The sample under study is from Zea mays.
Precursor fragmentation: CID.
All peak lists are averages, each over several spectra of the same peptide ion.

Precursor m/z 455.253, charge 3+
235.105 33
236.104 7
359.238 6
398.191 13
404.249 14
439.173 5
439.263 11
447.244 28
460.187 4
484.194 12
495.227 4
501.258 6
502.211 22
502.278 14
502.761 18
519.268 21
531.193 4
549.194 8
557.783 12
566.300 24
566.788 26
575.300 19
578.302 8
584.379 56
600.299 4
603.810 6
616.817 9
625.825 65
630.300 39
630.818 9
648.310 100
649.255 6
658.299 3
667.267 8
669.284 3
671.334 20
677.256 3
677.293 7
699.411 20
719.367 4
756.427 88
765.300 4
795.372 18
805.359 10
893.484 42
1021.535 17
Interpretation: LTQQHGDKPALR, probability 0.99
Modifications: none
Molecular formula: C58H98N20O18
Stretches of unproven order: K8-P9, A10-R12
Fragment assignments:
235.105 33 ?
236.104 7 ?
359.238 6 y3+
398.191 13 int GDKP
404.249 14 ?
439.173 5 ?
439.263 11 y4-NH3+
447.244 28 y8++
460.187 4 ?
484.194 12 ?
495.227 4 int TQQH
501.258 6 ?
502.211 22 ?
502.278 14 ?
502.761 18 y9-NH3++
519.268 21 ?
531.193 4 ?
549.194 8 ?
557.783 12 ?
566.300 24 y10-H2O++
566.788 26 y10-NH3++
575.300 19 y10++
578.302 8 ?
584.379 56 y5+
600.299 4 ?
603.810 6 ?
616.817 9 y11-H2O++
625.825 65 y11++
630.300 39 ?
630.818 9 ?
648.310 100 b6-NH3+
649.255 6 ?
658.299 3 ?
667.267 8 ?
669.284 3 ?
671.334 20 ?
677.256 3 ?
677.293 7 ?
699.411 20 y6+
719.367 4 ?
756.427 88 y7+
765.300 4 ?
795.372 18 ?
805.359 10 ?
893.484 42 y8+
1021.535 17 y9+